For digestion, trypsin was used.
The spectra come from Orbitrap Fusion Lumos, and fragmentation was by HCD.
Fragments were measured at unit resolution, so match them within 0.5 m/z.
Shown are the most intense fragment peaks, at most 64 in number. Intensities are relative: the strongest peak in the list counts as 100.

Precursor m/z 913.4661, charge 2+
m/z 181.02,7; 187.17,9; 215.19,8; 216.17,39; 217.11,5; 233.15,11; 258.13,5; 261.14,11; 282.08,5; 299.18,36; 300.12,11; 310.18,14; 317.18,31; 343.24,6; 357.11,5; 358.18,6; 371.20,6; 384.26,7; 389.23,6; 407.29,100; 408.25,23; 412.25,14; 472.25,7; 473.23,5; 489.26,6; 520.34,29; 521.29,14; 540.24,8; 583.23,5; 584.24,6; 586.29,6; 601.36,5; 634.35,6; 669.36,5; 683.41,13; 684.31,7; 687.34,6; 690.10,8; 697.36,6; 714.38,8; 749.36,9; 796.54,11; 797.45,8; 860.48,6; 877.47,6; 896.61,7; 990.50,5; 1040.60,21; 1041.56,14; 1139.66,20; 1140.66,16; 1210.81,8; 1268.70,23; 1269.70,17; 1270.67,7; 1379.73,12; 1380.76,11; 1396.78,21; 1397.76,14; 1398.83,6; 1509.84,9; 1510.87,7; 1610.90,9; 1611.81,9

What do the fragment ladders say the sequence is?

Charge 2+ and m/z 913.4661 put the neutral mass of the precursor at 1824.918 Da.

From a start of water plus a proton (19.018), the y ions read from the C-terminal end:
y2 310.18: +291.16 = a mass that would fit K/Q + Y
y3 407.29: +97.11 = P
y4 520.34: +113.05 = L/I
y5 683.41: +163.07 = Y
y6 796.54: +113.13 = L/I
y8 1040.60: +244.06 = a mass that would fit D + E, or F + P, or L/I + M, or M(+15.99) + P
y9 1139.66: +99.06 = V
y10 1268.70: +129.04 = E
y11 1396.78: +128.08 = K/Q
y12 1509.84: +113.06 = L/I
y13 1610.90: +101.06 = T
From the last y ion to the intact peptide (MH+): 215.02 = a mass that would fit K/Q + S, or N + T

b series, read from the N-terminus, starting from a proton (1.007):
b2 216.17: +215.16 = a mass that would fit K/Q + S, or N + T
b3 317.18: +101.01 = T
b(n) 687.34: +370.16 = an open gap

Partial sequence: [215.16 Da]TL(K/Q)EV[244.06 Da]LYLP[291.16 Da]. Mass does not tell L from I, so L stands for either.

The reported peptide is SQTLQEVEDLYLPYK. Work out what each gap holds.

Gap 215.16 -> SQ (215.091)
Gap 244.06 -> ED (244.070)
Gap 291.16 -> YK (291.158)
The whole peptide comes to 1824.915 Da, against 1824.918 measured.

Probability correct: 99%
Peak assignments:
b2: 216.17
b3-H2O: 299.18
y2: 310.18
b3: 317.18
y3-H2O: 389.23
y3: 407.29
y3 isotope: 408.25
b4-H2O: 412.25
y4: 520.34
b5-H2O: 540.24
b6-H2O: 669.36
y5: 683.41
y5 isotope: 684.31
b6: 687.34
y11-H2O++: 690.10
y6: 796.54
y8: 1040.60
y8 isotope: 1041.56
y9: 1139.66
y9 isotope: 1140.66
y10: 1268.70
y10 isotope: 1269.70
y11-NH3: 1379.73
y11-NH3 isotope: 1380.76
y11: 1396.78
y11 isotope: 1397.76
y12: 1509.84
y12 isotope: 1510.87
y13: 1610.90
y13 isotope: 1611.81